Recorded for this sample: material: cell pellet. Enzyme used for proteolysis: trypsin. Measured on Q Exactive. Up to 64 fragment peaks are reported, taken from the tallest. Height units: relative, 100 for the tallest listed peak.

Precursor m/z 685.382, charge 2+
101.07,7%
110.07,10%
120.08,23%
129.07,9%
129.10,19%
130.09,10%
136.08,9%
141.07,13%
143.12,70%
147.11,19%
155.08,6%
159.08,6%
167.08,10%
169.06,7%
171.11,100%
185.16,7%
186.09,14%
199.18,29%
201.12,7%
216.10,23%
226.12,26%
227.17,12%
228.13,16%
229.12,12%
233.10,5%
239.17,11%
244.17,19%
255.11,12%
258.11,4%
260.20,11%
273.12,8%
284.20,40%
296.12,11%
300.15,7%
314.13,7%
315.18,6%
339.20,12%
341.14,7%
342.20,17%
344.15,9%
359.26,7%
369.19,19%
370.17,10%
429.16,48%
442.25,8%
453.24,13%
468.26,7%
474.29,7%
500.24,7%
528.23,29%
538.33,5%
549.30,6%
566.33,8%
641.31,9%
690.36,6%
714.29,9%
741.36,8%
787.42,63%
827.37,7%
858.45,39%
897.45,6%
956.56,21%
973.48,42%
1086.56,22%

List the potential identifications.
AVLLDAPSEDVIK (confidence 0.99)

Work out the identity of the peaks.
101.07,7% ?
110.07,10% ?
120.08,23% ?
129.07,9% ?
129.10,19% y1-H2O+
130.09,10% y1-NH3+
136.08,9% ?
141.07,13% ?
143.12,70% a2+
147.11,19% y1+
155.08,6% ?
159.08,6% ?
167.08,10% ?
169.06,7% ?
171.11,100% b2+
185.16,7% ?
186.09,14% ?
199.18,29% int LL-CO
201.12,7% int LD-CO
216.10,23% ?
226.12,26% ?
227.17,12% int LL
228.13,16% ?
229.12,12% int LD
233.10,5% ?
239.17,11% ?
244.17,19% ?
255.11,12% ?
258.11,4% ?
260.20,11% y2+
273.12,8% ?
284.20,40% b3+
296.12,11% int PSE-H2O
300.15,7% int LDA
314.13,7% int PSE
315.18,6% ?
339.20,12% ?
341.14,7% ?
342.20,17% ?
344.15,9% ?
359.26,7% y3+
369.19,19% ?
370.17,10% ?
429.16,48% int PSED
442.25,8% ?
453.24,13% ?
468.26,7% ?
474.29,7% y4+
500.24,7% ?
528.23,29% int PSEDV
538.33,5% ?
549.30,6% ?
566.33,8% ?
641.31,9% int PSEDVI
690.36,6% y6+
714.29,9% ?
741.36,8% ?
787.42,63% y7+
827.37,7% ?
858.45,39% y8+
897.45,6% ?
956.56,21% ?
973.48,42% y9+
1086.56,22% y10+

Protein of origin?
Glutaconate CoA-transferase subunit B (HMPREF9195_01432, A0AA87TER8, Treponema medium), residues 234 to 246.